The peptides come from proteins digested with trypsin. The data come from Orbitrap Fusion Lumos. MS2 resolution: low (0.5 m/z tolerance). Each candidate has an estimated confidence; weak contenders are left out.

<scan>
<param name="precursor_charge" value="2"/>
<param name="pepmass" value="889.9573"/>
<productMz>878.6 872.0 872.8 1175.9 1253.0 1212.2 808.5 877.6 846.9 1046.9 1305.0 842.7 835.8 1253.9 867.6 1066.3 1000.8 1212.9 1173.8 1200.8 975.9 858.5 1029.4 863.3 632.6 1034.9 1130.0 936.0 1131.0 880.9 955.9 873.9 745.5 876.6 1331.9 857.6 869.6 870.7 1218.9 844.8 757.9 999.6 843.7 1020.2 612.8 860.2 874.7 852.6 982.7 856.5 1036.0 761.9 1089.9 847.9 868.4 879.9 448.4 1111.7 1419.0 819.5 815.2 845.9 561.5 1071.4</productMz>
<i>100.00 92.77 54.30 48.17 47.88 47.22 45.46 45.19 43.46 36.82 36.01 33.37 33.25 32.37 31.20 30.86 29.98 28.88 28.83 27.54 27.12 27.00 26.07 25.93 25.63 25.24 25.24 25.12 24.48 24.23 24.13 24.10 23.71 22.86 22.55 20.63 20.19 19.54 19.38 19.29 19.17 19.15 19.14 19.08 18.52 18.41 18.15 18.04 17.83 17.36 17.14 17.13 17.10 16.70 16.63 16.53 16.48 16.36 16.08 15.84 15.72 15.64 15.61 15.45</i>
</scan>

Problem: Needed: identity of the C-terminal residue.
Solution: Residue: lysine (K).

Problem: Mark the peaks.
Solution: 448.4 (y4), 561.5 (y5 +L), 632.6 (y6 +A), 745.5 (y7 +L), 846.9 (y8 +T), 975.9 (y9 +E), 1046.9 (y10 +A), 1175.9 (y11 +E), 1305.0 (y12 +E), 1218.9 (b11), 1331.9 (b12 +L), 1419.0 (b13 +S), 1200.8 (b11-H2O), 847.9 (y8 13C)

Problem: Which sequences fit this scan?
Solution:
- EMTLEEAETLALSTLK (0.99)

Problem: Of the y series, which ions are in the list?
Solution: y4, y5, y6, y7, y8, y9, y10, y11 and y12.